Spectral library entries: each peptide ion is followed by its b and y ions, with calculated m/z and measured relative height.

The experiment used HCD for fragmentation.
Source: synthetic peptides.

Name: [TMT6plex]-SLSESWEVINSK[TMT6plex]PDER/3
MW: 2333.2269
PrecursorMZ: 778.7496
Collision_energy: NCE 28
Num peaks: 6
175.1190 14 y(1)+
304.1616 100 y(2)+
516.2413 7 y(4)+
643.8669 14 y(9)++
910.0037 7 b(12)++
1016.0436 57 b(14)++

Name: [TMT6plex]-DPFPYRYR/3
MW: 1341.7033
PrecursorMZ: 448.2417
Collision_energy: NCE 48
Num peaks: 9
175.1190 25 y(1)+
338.1823 12 y(2)+
345.1971 100 b(1)+
377.7034 11 y(5)++
442.2499 18 b(2)+
451.2376 3 y(6)++
499.7640 2 y(7)++
589.3184 4 b(3)+
754.3995 3 y(5)+

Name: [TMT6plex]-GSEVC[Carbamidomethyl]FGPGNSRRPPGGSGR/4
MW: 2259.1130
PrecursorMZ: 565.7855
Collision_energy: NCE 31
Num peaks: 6
503.2663 100 b(3)+
545.2737 100 b(13)+++
586.6252 50 y(17)+++
602.3347 100 b(4)+
627.3209 50 y(7)+
762.3654 100 b(5)+

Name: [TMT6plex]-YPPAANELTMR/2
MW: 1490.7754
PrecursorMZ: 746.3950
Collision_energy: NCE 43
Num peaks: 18
175.1190 85 y(1)+
306.1594 15 y(2)+
393.2336 100 b(1)+
407.2071 18 y(3)+
490.2863 12 b(2)+
501.7555 10 y(9)++
520.2912 39 y(4)+
550.2819 4 y(10)++
649.3338 12 y(5)+
658.3762 27 b(4)+
729.4133 18 b(5)+
763.3767 14 y(6)+
834.4138 27 y(7)+
843.4562 12 b(6)+
905.4509 29 y(8)+
972.4988 7 b(7)+
1002.5037 48 y(9)+
1099.5564 81 y(10)+

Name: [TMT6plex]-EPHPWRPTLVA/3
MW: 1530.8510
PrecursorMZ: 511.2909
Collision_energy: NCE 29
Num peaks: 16
189.1234 18 y(2)+
297.1659 23 b(3)++
359.2128 72 b(1)+
456.2656 18 b(2)+
470.2742 44 y(8)++
500.3079 2 y(5)+
516.7825 6 b(6)++
538.8036 2 y(9)++
587.3300 16 y(10)++
593.3245 81 b(3)+
615.8327 17 b(8)++
656.4090 5 y(6)+
672.3747 100 b(9)++
721.9089 24 b(10)++
842.4883 9 y(7)+
939.5411 50 y(8)+

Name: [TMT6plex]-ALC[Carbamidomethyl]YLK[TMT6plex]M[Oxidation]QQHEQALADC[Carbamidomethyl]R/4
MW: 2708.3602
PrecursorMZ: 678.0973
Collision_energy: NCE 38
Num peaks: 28
175.1190 9 y(1)+
301.2073 7 b(1)+
335.1496 100 y(2)+
414.2914 7 b(2)+
450.1765 5 y(3)+
521.2137 13 y(4)+
550.2511 6 y(9)++
574.3220 18 b(3)+
583.3178 7 b(10)+++
604.3673 34 b(6)++
626.3320 11 b(11)+++
634.2977 14 y(5)+
658.3347 8 y(14)+++
669.0182 8 b(12)+++
677.8850 25 b(7)++
692.6972 7 b(13)+++
705.3348 22 y(6)+
730.3919 2 b(14)+++
737.3854 11 b(4)+
741.9143 9 b(8)++
792.4133 9 b(16)+++
805.9436 13 b(9)++
833.3934 25 y(7)+
850.4694 4 b(5)+
874.4730 2 b(10)++
938.9943 5 b(11)++
962.4360 16 y(8)+
1099.4949 5 y(9)+

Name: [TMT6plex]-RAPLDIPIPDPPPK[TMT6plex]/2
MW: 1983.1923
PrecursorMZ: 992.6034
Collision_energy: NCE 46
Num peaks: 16
376.2757 86 y(1)+
386.2713 36 b(1)+
457.3084 10 b(2)+
473.3285 73 y(2)+
496.8082 12 b(7)++
554.3612 2 b(3)+
570.3813 73 y(3)+
659.3900 2 b(10)++
667.4453 43 b(4)+
764.4528 5 y(12)++
782.4722 100 b(5)+
879.5137 5 y(6)+
895.5563 5 b(6)+
1089.6505 2 y(8)+
1105.6931 3 b(8)+
1317.7728 7 b(10)+